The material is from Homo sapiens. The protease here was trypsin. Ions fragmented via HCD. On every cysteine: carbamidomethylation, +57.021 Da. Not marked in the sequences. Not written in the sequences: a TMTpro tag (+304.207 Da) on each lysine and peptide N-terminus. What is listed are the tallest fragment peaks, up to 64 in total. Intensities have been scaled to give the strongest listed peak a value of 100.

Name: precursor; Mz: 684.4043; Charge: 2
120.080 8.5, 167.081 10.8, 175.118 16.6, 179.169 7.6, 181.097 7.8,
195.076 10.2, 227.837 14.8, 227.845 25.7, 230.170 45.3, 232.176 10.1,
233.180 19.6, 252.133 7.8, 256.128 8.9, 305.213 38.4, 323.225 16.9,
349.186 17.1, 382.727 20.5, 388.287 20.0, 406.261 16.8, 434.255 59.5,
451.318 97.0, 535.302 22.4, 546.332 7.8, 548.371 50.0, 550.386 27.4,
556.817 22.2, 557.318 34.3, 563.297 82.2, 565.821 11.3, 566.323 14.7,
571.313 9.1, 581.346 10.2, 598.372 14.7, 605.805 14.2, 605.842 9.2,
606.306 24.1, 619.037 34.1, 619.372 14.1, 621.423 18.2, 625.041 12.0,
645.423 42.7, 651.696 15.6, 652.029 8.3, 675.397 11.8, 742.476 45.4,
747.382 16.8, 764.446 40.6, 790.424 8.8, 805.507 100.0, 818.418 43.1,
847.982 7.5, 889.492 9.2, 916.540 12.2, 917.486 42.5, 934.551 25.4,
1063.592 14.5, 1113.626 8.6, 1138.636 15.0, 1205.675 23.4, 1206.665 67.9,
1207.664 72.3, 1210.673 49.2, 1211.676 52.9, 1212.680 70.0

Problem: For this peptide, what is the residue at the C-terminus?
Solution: Lysine, i.e. K.

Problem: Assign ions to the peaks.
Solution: 451.318: y1, 550.386: y2, 621.423: y3, 805.507: y5, 934.551: y6, 434.255: b1, 563.297: b2, 747.382: b4, 818.418: b5, 917.486: b6, 916.540: y6-H2O, 406.261: a1, 535.302: a2, 790.424: a5, 889.492: a6, 675.397: p-H2O++, 256.128: internal-PSA, 305.213: cleaved tag

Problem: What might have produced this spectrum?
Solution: EEPSAVK
Confidence: 0.99

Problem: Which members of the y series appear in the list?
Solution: y1, y2, y3, y5 and y6.